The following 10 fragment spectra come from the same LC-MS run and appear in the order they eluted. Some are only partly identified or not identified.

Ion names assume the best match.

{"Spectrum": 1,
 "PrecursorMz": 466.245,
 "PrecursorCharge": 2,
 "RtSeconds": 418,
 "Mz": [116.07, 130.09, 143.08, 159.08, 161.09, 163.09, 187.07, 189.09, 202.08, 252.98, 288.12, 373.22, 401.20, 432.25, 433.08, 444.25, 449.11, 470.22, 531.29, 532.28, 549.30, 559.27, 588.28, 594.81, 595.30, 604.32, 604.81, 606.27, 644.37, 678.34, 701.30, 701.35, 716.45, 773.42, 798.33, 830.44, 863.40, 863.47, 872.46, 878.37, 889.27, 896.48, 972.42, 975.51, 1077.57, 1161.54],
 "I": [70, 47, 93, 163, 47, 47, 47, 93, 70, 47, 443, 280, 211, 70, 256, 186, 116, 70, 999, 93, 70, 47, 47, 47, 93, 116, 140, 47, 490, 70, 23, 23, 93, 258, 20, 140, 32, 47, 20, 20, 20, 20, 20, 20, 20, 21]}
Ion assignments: 373.22 -> y3 +PTR; 444.25 -> y4 +A; 531.29 -> y5 +S; 644.37 -> y6 +I; 773.42 -> y7 +E; 830.44 -> y8 +G; 159.08 -> b2 +TG; 288.12 -> b3 +E; 401.20 -> b4 +I; 559.27 -> b6 +SA; 470.22 -> b5-H2O; 187.07 -> internal GE
Candidate: TGEISAPTR (near certain)
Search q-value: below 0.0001; Order taken from the database: P7-R9

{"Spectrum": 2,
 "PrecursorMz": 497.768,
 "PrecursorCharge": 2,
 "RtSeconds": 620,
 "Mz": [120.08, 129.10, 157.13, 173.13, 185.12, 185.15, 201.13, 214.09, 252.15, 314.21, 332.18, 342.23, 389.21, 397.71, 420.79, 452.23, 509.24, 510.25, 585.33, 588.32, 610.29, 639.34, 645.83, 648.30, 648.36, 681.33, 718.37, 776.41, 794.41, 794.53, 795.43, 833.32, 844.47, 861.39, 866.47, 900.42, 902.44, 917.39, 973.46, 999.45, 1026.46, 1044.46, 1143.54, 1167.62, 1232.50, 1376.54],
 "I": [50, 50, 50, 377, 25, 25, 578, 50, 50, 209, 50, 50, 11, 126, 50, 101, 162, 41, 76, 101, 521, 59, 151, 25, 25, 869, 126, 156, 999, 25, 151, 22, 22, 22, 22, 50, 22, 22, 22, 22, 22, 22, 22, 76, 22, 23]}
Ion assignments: 452.23 -> y4; 509.24 -> y5 +G; 610.29 -> y6 +T; 681.33 -> y7 +A; 794.41 -> y8 +I; 397.71 -> y8^2+; 201.13 -> b2 +TV; 314.21 -> b3 +I; 776.41 -> y8-H2O; 173.13 -> a2
Candidate: TVIATGGYGR (near certain)
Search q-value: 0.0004; Order taken from the database: T1-V2, G7-R10

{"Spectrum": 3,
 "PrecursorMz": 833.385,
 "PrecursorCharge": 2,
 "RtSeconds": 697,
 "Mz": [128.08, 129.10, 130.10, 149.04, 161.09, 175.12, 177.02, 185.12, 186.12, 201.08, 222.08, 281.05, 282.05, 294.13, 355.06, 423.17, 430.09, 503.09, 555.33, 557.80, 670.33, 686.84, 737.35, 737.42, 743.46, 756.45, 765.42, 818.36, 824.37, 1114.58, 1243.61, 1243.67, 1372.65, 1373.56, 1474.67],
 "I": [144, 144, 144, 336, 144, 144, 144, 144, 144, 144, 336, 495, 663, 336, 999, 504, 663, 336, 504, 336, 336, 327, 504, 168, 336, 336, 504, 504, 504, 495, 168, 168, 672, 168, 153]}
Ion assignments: 294.13 -> y3 +TSS; 423.17 -> y4 +E; 1114.58 -> b10; 1243.61 -> b11 +E; 1372.65 -> b12 +E; 686.84 -> b12^2+; 737.35 -> b13^2+ +T; 737.42 -> b7-H2O; 824.37 -> parent-H2O^2+
Candidate: IAKLEAEETEEETSS (very likely)
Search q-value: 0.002; Order taken from the database: I1-E10

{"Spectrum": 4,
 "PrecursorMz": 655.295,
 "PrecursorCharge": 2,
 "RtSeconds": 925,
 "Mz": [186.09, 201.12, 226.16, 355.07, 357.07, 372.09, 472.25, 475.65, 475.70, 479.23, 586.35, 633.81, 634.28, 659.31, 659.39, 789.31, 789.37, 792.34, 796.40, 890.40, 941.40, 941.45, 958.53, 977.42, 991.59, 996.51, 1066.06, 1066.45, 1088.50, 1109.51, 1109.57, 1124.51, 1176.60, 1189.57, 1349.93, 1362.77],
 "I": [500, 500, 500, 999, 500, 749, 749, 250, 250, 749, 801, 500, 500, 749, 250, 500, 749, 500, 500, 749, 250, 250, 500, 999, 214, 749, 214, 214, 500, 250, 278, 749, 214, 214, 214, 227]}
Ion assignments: 472.25 -> y4; 789.37 -> y7 +MAD; 890.40 -> y8 +T; 977.42 -> y9 +S; 1124.51 -> y10 +F; 186.09 -> b2 +AN
Candidate: ANFSTMADPEAR (very likely)
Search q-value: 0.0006; Order taken from the database: A1-N2, M6-D8, P9-R12

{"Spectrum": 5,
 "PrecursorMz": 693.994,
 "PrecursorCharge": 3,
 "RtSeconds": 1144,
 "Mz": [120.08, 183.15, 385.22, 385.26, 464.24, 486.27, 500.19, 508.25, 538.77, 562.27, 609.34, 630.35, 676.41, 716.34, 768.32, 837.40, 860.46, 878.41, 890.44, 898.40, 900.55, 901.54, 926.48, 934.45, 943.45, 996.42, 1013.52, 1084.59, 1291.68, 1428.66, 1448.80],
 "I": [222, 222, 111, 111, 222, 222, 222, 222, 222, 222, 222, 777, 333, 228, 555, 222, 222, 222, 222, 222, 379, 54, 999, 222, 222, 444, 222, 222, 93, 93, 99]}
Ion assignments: 716.34 -> y5; 926.48 -> y7 +PI; 1013.52 -> y8 +S; 943.45 -> y16^2+; 768.32 -> b7; 996.42 -> b9 +LD; 878.41 -> y15-NH3^2+; 934.45 -> y16-H2O^2+; 120.08 -> imm. F
Candidate: GHLEESDLDASPIEQFHR (very likely)
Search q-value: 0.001; Order taken from the database: G1-H2, L3-D7, L8-D9, P12-I13, E14-R18

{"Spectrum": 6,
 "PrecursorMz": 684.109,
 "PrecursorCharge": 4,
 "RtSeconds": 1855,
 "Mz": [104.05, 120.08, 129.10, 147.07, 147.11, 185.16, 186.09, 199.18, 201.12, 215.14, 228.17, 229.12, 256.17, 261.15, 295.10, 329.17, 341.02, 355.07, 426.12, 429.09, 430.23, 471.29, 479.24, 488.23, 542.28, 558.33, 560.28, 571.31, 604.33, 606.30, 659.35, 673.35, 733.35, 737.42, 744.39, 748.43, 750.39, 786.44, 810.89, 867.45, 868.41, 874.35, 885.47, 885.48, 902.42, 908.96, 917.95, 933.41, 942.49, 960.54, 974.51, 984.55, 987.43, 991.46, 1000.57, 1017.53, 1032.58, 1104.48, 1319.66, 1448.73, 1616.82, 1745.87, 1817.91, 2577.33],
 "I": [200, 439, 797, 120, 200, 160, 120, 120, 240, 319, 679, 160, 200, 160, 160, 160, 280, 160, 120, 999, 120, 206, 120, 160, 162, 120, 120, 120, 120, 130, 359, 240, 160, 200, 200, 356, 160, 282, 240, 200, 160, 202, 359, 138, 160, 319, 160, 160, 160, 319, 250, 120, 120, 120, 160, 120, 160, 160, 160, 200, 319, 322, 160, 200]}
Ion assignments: 261.15 -> y2 +NK; 471.29 -> y4 +PI; 558.33 -> y5 +S; 673.35 -> y6 +D; 786.44 -> y7 +L; 1000.57 -> y9 +TL; 229.12 -> b2 +DI; 868.41 -> b8; 810.89 -> b14^2+; 867.45 -> b15^2+ +L; 917.95 -> b16^2+ +T; 974.51 -> b17^2+ +L; 129.10 -> y1-H2O; 1817.91 -> b16-NH3; 908.96 -> b16-H2O^2+; 201.12 -> a2
Candidate: DIAEARPDITHQC[Carbamidomethyl]LLTLLDSPINK (very likely)
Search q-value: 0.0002; Order taken from the database: D1-I2, A3-D8, I9-L14, P21-I22, N23-K24

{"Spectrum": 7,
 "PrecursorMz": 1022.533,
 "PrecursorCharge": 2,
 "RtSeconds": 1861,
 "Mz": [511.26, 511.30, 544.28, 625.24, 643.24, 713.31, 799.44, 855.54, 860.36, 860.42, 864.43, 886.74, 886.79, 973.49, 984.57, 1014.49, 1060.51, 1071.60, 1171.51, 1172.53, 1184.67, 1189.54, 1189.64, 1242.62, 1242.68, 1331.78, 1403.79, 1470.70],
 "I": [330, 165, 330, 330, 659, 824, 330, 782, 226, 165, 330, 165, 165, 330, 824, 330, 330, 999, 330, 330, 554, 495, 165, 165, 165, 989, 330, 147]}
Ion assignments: 855.54 -> y8; 984.57 -> y9 +E; 1071.60 -> y10 +S; 1184.67 -> y11 +L; 1331.78 -> y12 +F; 713.31 -> b7; 860.36 -> b8 +F; 1060.51 -> b10 +LS; 1189.54 -> b11 +E; 799.44 -> y15-NH3^2+; 625.24 -> b6-NH3; 1171.51 -> b11-H2O; 1172.53 -> b11-NH3; 544.28 -> internal PDAFL
Candidate: ISDNPDAFLSEPGTLIQVK (very likely)
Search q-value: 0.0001; Order taken from the database: I1-A7, P12-K19

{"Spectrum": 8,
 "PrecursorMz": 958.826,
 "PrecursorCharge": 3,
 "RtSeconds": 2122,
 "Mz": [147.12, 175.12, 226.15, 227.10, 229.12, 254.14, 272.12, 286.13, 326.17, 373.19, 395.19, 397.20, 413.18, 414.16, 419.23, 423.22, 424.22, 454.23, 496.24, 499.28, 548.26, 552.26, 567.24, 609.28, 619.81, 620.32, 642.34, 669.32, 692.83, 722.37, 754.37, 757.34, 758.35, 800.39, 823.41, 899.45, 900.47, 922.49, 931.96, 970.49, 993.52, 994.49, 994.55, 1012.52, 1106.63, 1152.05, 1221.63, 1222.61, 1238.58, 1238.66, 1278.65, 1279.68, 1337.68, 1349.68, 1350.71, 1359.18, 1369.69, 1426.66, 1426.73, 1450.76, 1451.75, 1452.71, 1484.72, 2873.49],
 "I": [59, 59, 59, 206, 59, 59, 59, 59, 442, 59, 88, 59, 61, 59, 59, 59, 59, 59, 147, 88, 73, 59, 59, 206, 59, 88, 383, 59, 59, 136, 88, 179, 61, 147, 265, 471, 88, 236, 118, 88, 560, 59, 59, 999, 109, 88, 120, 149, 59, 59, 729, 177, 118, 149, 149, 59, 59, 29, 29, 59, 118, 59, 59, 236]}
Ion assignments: 423.22 -> y3 +FEK; 552.26 -> y4 +E; 609.28 -> y5 +G; 722.37 -> y6 +L; 823.41 -> y7 +T; 922.49 -> y8 +V; 993.52 -> y9 +A; 1221.63 -> y11 +DI; 1278.65 -> y12 +G; 1349.68 -> y13 +A; 1450.76 -> y14 +T; 931.96 -> y18^2+; 272.12 -> b3 +VGD; 499.28 -> b5 +VK; 800.39 -> b8 +EGD; 899.45 -> b9 +V; 1012.52 -> b10 +I; 619.81 -> b12^2+ +PE; 1337.68 -> b13 +V; 754.37 -> b15-H2O^2+; 227.10 -> internal PE
Candidate: VGDVKEGDVIPEVSTAGDIAVTLGEFEK (near certain)
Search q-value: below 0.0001; Order taken from the database: V1-D3, V4-K5, E6-D8, P11-E12, D18-I19, F26-K28

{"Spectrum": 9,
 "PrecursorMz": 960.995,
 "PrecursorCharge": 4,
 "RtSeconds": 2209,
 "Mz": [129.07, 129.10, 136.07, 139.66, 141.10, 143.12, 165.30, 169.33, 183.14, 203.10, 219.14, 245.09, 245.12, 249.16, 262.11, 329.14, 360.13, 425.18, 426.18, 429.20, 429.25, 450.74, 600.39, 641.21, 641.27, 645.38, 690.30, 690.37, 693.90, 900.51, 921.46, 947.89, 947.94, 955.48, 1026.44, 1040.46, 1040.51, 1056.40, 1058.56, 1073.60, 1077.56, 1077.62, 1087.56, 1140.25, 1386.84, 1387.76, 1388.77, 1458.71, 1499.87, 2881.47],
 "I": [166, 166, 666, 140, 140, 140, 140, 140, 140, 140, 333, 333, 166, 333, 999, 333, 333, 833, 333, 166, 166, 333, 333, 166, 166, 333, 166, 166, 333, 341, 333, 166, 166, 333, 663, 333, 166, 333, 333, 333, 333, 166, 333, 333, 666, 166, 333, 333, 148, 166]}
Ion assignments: 645.38 -> y11^2+; 693.90 -> y12^2+ +P; 1058.56 -> y19^2+; 262.11 -> b2 +FN; 425.18 -> b3 +Y; 245.09 -> b2-NH3; 1087.56 -> b9-NH3; 947.94 -> b16-NH3^2+
Candidate: FNYIPIDLQQVHQEDALAC[Carbamidomethyl]AQPLVFDLDKQLAK (toss-up)

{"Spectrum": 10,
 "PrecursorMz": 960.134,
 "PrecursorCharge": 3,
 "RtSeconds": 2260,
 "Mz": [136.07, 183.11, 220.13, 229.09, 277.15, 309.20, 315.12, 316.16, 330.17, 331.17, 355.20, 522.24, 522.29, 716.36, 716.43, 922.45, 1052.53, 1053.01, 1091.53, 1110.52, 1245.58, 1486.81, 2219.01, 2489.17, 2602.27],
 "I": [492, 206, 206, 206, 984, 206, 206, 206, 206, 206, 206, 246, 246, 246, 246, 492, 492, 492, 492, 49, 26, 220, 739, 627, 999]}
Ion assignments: 2219.01 -> y19; 2602.27 -> y23; 922.45 -> y24^3+ +Y; 277.15 -> b2 +IY; 2489.17 -> b21; 136.07 -> imm. Y
Candidate: IYIGNVDYNATEEELREFFANSGVK (toss-up)

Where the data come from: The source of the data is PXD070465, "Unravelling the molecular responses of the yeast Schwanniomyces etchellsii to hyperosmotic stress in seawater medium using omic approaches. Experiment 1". Cells lysed, protein cleaned on 1D SDS-PAGE gel, trypsin digestion; nanoLC C18, 45 min gradient, TripleTOF 6600plus in SWATH mode, spectral library from gel slices. Conditions of this sample: organism: Schwanniomyces etchellsii; strain: CECT 11406; material: yeast cells. The sample was digested using trypsin. The spectra were recorded on TripleTOF 6600+.